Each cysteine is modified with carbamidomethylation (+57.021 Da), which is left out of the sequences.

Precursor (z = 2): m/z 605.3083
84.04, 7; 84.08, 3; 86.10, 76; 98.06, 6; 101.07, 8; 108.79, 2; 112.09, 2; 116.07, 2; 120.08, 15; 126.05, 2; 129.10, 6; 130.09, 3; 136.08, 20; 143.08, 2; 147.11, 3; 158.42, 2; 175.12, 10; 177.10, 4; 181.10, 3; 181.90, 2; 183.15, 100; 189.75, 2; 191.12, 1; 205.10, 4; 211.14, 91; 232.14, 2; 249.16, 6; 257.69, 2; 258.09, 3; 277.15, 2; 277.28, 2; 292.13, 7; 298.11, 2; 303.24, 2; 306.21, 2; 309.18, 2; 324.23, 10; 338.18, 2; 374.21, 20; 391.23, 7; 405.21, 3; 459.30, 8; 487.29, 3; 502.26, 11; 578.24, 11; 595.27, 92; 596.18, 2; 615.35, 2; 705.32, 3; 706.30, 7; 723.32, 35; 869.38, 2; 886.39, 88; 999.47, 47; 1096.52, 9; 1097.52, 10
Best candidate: LPLYQPCYR (prob. 99%)
Modified residues: only the fixed ones
Formula: C56H84N14O14S
Backbone bonds with an ion: 7 of 8
Observed mass: 1208.602 Da
Residues whose order the peaks leave open: P6-C7
Fragment ions:
175.12,y1
338.18,y2
595.27,y4
723.32,y5
886.39,y6
999.47,y7
1096.52,y8
211.14,b2
324.23,b3
487.29,b4
615.35,b5
578.24,y4-NH3
706.30,y5-NH3
306.21,b3-H2O
183.15,a2
459.30,a4
249.16,int. LY-CO
258.09,int. PC
277.15,int. LY
292.13,int. YQ
374.21,int. PLY
405.21,int. LYQ
502.26,int. PLYQ
84.04,imm Q-NH3
86.10,imm L/I
101.07,imm Q
112.09,imm R-NH3
136.08,imm Y
1097.52,y8 isotope

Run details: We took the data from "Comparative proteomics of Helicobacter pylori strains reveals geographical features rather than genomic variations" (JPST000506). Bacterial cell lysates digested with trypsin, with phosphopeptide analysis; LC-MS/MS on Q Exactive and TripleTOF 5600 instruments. Conditions of this sample: organism: Helicobacter pylori. Digestion protease: trypsin.